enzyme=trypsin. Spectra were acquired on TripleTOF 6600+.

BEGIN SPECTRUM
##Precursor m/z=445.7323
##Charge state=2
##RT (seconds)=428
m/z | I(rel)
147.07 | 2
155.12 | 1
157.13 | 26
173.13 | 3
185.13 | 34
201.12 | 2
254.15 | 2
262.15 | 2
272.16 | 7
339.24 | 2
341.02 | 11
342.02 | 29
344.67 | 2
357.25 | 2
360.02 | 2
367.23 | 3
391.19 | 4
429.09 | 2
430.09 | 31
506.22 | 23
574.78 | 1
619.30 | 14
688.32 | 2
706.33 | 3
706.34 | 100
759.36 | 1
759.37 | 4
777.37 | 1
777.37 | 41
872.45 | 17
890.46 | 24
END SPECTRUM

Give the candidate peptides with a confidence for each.
IASIDESR
Conf.: confident

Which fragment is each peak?
157.13: a2, 173.13: int(SI-CO), 185.13: b2, 201.12: int(SI), 254.15: b3-H2O, 262.15: y2, 272.16: b3, 344.67: y6-H2O²⁺, 367.23: b4-H2O, 391.19: y3, 506.22: y4, 619.30: y5, 688.32: y6-H2O, 706.34: y6, 759.36: y7-H2O, 777.37: y7, 890.46: precursor

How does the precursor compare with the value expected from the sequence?
The calculated value is m/z 445.7325, and the resulting error is -0.5 ppm.